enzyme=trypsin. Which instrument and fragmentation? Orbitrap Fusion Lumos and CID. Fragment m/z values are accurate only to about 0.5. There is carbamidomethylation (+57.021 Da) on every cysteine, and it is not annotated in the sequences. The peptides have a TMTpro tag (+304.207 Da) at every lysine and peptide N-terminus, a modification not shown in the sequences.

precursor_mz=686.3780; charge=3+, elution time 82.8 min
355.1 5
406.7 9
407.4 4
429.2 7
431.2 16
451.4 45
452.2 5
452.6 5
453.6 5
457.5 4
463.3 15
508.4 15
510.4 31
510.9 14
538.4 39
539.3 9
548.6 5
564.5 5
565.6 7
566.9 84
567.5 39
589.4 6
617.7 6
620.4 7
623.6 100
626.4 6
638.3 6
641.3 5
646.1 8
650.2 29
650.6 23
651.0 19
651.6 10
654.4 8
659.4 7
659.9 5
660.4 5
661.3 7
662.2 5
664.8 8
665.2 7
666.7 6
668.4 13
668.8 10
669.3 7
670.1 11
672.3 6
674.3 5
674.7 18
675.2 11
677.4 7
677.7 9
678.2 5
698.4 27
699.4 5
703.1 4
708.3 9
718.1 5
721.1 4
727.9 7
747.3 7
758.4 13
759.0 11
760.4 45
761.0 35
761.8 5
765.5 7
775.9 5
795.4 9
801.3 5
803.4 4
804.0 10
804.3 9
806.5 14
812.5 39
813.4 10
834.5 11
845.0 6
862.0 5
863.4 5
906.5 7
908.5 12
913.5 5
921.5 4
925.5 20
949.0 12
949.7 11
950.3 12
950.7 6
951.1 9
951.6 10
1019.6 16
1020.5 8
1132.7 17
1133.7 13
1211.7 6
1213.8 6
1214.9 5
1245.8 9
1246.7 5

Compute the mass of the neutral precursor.
The neutral mass is 2056.112 Da, from (m/z − 1.00728) × 3.

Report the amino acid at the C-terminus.
The residue is lysine (K).

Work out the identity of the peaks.
y1 = 451.4, y2 = 538.4, y3 = 698.4, y4 = 812.5, y4++ = 406.7, y5 = 925.5, y5++ = 463.3, b5 = 906.5, b6 = 1019.6, b6++ = 510.4, b7 = 1132.7, b7++ = 566.9, b8 = 1245.8, b8++ = 623.6, b10++ = 760.4, b11++ = 804.0, y5-NH3 = 908.5, y1 M+1 = 452.2, y2 M+1 = 539.3, y3 M+1 = 699.4, y4 M+1 = 813.4, b6 M+1 = 1020.5, b7 M+1 = 1133.7, b8 M+1 = 1246.7

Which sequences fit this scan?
{"IM(ox)PEDIIINCSK": 0.99}

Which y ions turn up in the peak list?
y1, y2, y3, y4 and y5.

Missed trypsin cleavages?
Zero.

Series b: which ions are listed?
b5, b6, b7, b8, b10 and b11.

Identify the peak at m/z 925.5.
It is y5 at m/z 925.5: the last 5 residues (INCSK), charge 1+.